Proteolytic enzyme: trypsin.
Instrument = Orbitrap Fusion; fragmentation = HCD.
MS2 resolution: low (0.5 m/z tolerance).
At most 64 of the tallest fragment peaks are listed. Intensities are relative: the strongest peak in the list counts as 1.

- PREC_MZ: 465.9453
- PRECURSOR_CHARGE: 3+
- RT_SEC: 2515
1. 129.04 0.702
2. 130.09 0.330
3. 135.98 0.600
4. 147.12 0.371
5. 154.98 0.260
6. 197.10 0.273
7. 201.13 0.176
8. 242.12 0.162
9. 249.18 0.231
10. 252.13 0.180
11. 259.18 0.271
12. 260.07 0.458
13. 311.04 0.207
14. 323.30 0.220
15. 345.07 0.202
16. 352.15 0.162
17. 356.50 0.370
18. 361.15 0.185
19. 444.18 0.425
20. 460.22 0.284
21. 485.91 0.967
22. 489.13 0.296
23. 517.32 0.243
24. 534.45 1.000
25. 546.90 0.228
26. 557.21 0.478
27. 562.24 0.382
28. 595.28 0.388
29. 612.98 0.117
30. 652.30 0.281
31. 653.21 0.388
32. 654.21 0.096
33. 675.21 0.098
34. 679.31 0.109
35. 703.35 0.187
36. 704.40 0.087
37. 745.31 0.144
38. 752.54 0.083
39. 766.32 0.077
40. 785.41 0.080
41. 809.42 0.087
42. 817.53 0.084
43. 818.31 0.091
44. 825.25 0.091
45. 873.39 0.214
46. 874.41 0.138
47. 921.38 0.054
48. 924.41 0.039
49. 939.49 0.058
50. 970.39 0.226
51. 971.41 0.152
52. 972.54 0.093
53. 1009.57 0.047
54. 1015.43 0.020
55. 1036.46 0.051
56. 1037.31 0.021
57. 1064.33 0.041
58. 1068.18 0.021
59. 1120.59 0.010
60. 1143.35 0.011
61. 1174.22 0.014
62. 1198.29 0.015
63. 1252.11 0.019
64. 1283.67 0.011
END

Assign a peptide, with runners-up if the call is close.
QSLPPGLSVKELK
P(correct): 99%

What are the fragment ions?
mz,ion
147.12,y1
260.07,y2
517.32,y4
259.18,y4++
703.35,y6
352.15,y6++
873.39,y8
970.39,y9
485.91,y9++
534.45,y10++
356.50,y10+++
129.04,y1-H2O
242.12,y2-H2O
311.04,b3-H2O
562.24,b6-H2O
675.21,b7-H2O
460.22,prec-H2O+++
704.40,y6 M+1
874.41,y8 M+1
971.41,y9 M+1

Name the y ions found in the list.
y1, y2, y4, y6, y8, y9 and y10.

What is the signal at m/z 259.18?
mz=259.18; ion=y4++; description=the last 4 residues (KELK), charge 2+

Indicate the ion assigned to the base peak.
Identity of m/z 534.45: y10++ - the last 10 residues (PPGLSVKELK), charge 2+.